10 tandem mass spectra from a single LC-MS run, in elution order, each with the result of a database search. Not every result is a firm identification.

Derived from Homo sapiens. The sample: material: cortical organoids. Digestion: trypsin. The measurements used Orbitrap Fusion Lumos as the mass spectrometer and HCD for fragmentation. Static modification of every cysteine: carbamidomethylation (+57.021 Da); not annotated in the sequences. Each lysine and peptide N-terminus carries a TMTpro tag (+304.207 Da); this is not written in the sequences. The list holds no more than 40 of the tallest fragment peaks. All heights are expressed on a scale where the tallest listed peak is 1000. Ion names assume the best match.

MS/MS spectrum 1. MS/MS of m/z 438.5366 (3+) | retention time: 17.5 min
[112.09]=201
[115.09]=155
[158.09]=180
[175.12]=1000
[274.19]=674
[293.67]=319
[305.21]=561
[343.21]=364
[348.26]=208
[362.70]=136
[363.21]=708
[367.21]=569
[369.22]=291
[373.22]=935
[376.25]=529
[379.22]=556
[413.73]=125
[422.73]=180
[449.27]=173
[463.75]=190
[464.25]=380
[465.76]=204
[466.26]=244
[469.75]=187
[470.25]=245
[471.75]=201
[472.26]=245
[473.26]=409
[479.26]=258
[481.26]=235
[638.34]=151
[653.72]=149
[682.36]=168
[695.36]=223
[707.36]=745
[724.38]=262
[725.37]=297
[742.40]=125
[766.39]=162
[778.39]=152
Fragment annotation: imm R-NH3 (112.09), y1-NH3+ (158.09), y1+ (175.12), y2+ (274.19), y5-H3PO4++ (293.67), whole tag (305.21), y3-H3PO4+ (343.21), a1+ (348.26), b1+ (376.25)
Best hit: ASS(ph)SRS(ph)VR
Match confidence: 60%
Next best: AS(ph)SSRS(ph)VR (30%)
The peaks do not settle the modification site.
Source protein: Lamin-B1 (LMNB1, P20700)

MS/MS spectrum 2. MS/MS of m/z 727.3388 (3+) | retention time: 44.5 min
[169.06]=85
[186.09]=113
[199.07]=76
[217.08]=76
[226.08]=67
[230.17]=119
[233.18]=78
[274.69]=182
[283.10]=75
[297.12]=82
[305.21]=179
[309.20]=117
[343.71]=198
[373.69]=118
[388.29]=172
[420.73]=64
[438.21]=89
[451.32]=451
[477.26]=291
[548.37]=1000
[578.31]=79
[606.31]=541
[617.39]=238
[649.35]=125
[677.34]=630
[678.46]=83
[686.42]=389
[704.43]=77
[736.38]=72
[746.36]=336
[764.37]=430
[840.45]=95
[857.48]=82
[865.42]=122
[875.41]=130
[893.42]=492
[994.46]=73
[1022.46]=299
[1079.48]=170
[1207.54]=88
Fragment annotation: internal GQ (186.09), internal SE-H2O (199.07), internal SE (217.08), y2++ (274.69), whole tag (305.21), y3-H3PO4++ (309.20), y1+ (451.32), b2+ (477.26), y2+ (548.37), a3+ (578.31), b3+ (606.31), y3-H3PO4+ (617.39), a4+ (649.35), b4+ (677.34), y4-H3PO4+ (704.43), a5+ (736.38), b5-H2O+ (746.36), b5+ (764.37), a6+ (865.42), b6-H2O+ (875.41), b6+ (893.42), a7+ (994.46), b7+ (1022.46), b8+ (1079.48), b9+ (1207.54)
Best hit: GDEASEEGQNGSS(ph)PK
Match confidence: 98%
Source protein: Alpha-adducin (ADD1, P35611)

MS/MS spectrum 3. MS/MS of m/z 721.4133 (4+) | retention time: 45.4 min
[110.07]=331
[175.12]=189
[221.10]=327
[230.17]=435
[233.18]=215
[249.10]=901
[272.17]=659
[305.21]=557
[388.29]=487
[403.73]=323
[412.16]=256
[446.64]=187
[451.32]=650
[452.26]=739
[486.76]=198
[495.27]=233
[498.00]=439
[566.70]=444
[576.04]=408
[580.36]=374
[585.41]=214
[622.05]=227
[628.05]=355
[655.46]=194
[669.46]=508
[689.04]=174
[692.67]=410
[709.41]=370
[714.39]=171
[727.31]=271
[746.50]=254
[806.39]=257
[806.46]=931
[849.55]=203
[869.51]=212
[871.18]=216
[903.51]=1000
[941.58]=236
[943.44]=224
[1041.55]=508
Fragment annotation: imm H (110.07), whole tag (305.21), y4++ (403.73), b4+++ (446.64), y1+ (451.32), y5++ (452.26), y6-H3PO4++ (486.76), b6+++ (498.00), b8+++ (576.04), y2+ (580.36), b2++ (585.41), b4++ (669.46), y3+ (709.41), b6++ (746.50), y4+ (806.46), y5+ (903.51), b10-H3PO4++ (941.58)
Best hit: KKPAPGPHSS(ph)PPEEK
Match confidence: 80%
Next best: KKPAPGPHS(ph)SPPEEK (15%)
The peaks do not settle the modification site.
Source protein: Paired amphipathic helix protein Sin3b (SIN3B, O75182)

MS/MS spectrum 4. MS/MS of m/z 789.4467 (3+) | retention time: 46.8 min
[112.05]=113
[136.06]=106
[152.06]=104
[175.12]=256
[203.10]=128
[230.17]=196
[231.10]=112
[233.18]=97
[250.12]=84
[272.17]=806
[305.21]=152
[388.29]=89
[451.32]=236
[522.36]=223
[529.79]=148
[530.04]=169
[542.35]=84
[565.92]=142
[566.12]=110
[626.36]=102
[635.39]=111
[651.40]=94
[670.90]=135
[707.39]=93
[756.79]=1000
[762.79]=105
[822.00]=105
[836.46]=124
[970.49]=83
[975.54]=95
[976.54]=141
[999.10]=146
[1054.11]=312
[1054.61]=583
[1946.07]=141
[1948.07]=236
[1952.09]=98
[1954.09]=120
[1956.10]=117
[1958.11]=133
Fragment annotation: y1+ (175.12), y2+ (272.17), whole tag (305.21), y6-H3PO4+ (626.36), precursor-H3PO4+++ (756.79), b6++ (822.00), y9-H3PO4+ (970.49), b10-H3PO4++ (999.10)
Best hit: KKEQSEVSVS(ph)PR
Match confidence: 85%
Next best: KKEQSEVS(ph)VSPR (5%)
The peaks do not settle the modification site.
Source protein: Arginine/serine-rich coiled-coil protein 2 (RSRC2, Q7L4I2)

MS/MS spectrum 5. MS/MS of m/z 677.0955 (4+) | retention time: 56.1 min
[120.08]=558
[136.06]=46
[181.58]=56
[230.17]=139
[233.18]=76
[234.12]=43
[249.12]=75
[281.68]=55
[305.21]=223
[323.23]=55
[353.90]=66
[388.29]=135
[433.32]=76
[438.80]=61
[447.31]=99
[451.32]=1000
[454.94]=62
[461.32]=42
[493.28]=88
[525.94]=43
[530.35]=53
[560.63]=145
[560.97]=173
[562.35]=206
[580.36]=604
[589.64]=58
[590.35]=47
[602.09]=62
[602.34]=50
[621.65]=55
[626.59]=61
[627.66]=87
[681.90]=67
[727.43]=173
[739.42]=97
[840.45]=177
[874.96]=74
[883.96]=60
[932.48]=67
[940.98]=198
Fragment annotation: imm F (120.08), y2-H2O++ (281.68), whole tag (305.21), b2-NH3++ (438.80), b2++ (447.31), y1+ (451.32), b1+ (461.32), b8+++ (525.94), b4-H3PO4++ (530.35), y2-H2O+ (562.35), y2+ (580.36), b7-H3PO4++ (681.90), y3+ (727.43), b8-H3PO4++ (739.42), b10-H3PO4++ (840.45), b11-H3PO4++ (883.96), b12-H3PO4++ (940.98)
Best hit: RKPS(ph)TSDDSDSNFEK
Match confidence: 85%
Next best: RKPSTS(ph)DDSDSNFEK (5%)
The peaks do not settle the modification site.
Source protein: DNA topoisomerase 2-alpha (TOP2A, P11388)

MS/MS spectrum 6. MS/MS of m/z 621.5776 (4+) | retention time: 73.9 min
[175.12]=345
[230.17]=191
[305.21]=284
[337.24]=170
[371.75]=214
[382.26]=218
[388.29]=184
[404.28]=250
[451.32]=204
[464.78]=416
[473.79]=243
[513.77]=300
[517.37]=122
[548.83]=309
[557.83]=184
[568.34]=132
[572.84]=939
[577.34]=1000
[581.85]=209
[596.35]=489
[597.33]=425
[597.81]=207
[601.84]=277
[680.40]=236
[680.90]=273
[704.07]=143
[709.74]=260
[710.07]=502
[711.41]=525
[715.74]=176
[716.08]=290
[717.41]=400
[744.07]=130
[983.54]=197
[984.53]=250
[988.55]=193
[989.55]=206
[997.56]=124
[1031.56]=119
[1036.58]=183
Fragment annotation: y1+ (175.12), whole tag (305.21), b3++ (337.24), b4-H3PO4++ (371.75), y4++ (382.26), b1+ (404.28), b6-H3PO4++ (464.78), b6++ (513.77), b2+ (517.37), y8++ (596.35), b8-H3PO4++ (597.81), y10-H3PO4++ (680.40), y10-H3PO4++ iso1 (680.90)
Best hit: VIRS(ph)ADVS(ph)PTTEGVKR
Match confidence: 95%
Source protein: Tripartite motif-containing protein 2 (TRIM2, Q9C040)

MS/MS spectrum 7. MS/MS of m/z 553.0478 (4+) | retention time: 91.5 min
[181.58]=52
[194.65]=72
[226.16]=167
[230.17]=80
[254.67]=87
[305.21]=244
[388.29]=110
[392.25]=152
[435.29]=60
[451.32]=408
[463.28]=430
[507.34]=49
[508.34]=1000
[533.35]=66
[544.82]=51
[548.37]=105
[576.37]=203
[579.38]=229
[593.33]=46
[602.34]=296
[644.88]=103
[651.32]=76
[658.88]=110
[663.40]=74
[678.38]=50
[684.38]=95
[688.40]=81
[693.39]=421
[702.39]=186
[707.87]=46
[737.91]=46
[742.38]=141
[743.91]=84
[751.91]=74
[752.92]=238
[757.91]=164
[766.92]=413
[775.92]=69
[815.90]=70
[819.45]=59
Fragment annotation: y1++ (226.16), y2++ (254.67), whole tag (305.21), b1+ (392.25), a2+ (435.29), y1+ (451.32), b2+ (463.28), y2+ (508.34), b8-H3PO4++ (544.82), a3+ (548.37), b3+ (576.37), y3+ (579.38), b9-H3PO4++ (602.34), b9++ (651.32), b10-H3PO4++ (658.88), b4+ (663.40), b11-H3PO4++ (702.39), b10++ (707.87), b11-H2O++ (742.38), b12-H3PO4++ (766.92), b12++ (815.90), b6-H3PO4+ (819.45)
Best hit: SALSS(ph)SLRDLSEAGK
Match confidence: 50%
Next best: SALSSS(ph)LRDLSEAGK (40%)
The peaks do not settle the modification site.
Source protein: IQ motif and SEC7 domain-containing protein 1 (IQSEC1, Q6DN90)

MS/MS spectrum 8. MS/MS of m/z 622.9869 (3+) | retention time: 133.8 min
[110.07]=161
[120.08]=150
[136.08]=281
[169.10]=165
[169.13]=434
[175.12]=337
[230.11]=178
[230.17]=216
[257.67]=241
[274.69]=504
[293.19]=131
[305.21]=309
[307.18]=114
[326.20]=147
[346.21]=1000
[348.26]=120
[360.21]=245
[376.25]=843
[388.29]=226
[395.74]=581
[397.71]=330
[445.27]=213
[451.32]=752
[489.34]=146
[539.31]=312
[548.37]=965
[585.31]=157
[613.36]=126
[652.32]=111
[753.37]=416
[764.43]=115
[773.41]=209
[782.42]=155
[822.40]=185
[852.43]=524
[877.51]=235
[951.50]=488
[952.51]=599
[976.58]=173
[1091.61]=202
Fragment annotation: imm Y (136.08), y1+ (175.12), whole tag (305.21), a1+ (348.26), b1+ (376.25), b2+ (539.31), y4+ (652.32), y5+ (753.37), y6+ (852.43), y7+ (951.50)
Best hit: AYT(ph)PVVVTQWYR
Match confidence: 98%
Source protein: Cyclin-dependent kinase 11A (CDK11A, Q9UQ88)

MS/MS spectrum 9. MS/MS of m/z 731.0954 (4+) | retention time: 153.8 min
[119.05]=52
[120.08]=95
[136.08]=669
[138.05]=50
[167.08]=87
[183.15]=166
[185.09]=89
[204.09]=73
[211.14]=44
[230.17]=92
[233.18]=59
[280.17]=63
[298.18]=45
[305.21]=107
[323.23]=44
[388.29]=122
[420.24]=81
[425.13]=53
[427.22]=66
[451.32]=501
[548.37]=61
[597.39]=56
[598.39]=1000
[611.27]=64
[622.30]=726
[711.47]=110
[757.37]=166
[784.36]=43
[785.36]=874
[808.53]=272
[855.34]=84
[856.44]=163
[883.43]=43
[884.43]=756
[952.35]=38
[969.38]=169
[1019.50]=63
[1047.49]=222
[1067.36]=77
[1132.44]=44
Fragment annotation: imm F (120.08), imm Y (136.08), internal PI-CO (183.15), internal PI (211.14), whole tag (305.21), b1+ (420.24), y1+ (451.32), y2+ (598.39), b3+ (622.30), y3+ (711.47), a4+ (757.37), b4+ (785.36), y4+ (808.53), a5+ (856.44), b5+ (884.43), a6+ (1019.50), b6+ (1047.49)
Best hit: DSDYVYPS(ph)LESDEDNPIFK
Match confidence: 55%
Next best: DSDYVYPSLES(ph)DEDNPIFK (40%)
The peaks do not settle the modification site.
Source protein: Lysine-specific demethylase PHF2 (PHF2, O75151)

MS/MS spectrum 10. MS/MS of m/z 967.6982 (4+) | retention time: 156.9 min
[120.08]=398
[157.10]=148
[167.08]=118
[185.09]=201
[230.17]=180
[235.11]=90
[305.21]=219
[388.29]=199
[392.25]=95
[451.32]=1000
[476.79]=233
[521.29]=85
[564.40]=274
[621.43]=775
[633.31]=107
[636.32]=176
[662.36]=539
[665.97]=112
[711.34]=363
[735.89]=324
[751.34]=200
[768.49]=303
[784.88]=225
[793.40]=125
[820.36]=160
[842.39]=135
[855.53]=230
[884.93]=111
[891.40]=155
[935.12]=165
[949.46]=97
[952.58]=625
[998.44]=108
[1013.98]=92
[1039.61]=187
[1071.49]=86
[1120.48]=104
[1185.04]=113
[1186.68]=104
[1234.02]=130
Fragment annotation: imm F (120.08), internal SP-CO (157.10), internal SP-H2O (167.08), internal SP (185.09), internal FS (235.11), whole tag (305.21), b1+ (392.25), y1+ (451.32), y6++ (476.79), b2+ (521.29), y2+ (564.40), y3+ (621.43), b3+ (636.32), b7-H3PO4++ (662.36), b7++ (711.34), b8-H3PO4++ (735.89), b4+ (751.34), y4+ (768.49), b8++ (784.88), b9-H3PO4++ (793.40), b5-H3PO4+ (820.36), b9++ (842.39), y5+ (855.53), b6-H3PO4+ (891.40), y6+ (952.58), b12-H3PO4++ (998.44), y7+ (1039.61), b14-H3PO4++ (1120.48), y8+ (1186.68)
Best hit: SEDDS(ph)AKFDS(ph)NEEDSASVFSPSFGLK
Match confidence: 90%
Next best: SEDDS(ph)AKFDSNEEDS(ph)ASVFSPSFGLK (5%)
The peaks do not settle the modification site.
Source protein: DNA topoisomerase 2-beta (TOP2B, Q02880)